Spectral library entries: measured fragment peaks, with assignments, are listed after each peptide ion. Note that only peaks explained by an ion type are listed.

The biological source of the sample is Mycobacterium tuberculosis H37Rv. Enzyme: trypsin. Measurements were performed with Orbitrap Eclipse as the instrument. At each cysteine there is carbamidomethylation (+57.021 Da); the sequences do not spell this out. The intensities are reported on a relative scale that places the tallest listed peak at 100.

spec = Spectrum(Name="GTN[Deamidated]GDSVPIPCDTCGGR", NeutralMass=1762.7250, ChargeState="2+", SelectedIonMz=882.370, ms2={
    288.082: (5, "internal N[Deamidated]GD"),
    375.116: (2, "internal N[Deamidated]GDS"),
    389.130: (2, "internal TN[Deamidated]GD"),
    428.142: (4, "b5-H2O"),
    446.152: (2, "b5"),
    461.679: (5, "y8++"),
    515.174: (4, "b6-H2O"),
    533.192: (1, "b6"),
    550.239: (8, "y5"),
    604.259: (3, "a7"),
    614.243: (12, "b7-H2O"),
    632.246: (2, "b7"),
    665.269: (2, "y6"),
    814.399: (1, "a9"),
    824.383: (3, "b9-H2O"),
    825.305: (2, "y7"),
    842.393: (1, "b9"),
    904.334: (1, "y8-H2O"),
    905.324: (3, "y8-NH3"),
    922.351: (51, "y8"),
    1035.439: (3, "y9"),
    1115.464: (2, "y10-NH3"),
    1132.489: (100, "y10"),
    1231.560: (3, "y11"),
    1318.589: (3, "y12")
})
Confidence: 0.90

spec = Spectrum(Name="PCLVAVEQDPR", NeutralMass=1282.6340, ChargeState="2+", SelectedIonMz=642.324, ms2={
    175.119: (14, "y1"),
    230.097: (10, "a2"),
    254.161: (11, "y2-H2O"),
    258.091: (34, "b2"),
    272.172: (100, "y2"),
    371.176: (28, "b3"),
    470.246: (15, "b4"),
    541.283: (11, "b5"),
    644.303: (8, "y5"),
    814.407: (31, "y7"),
    913.479: (22, "y8"),
    1026.558: (20, "y9")
})
Confidence: 0.99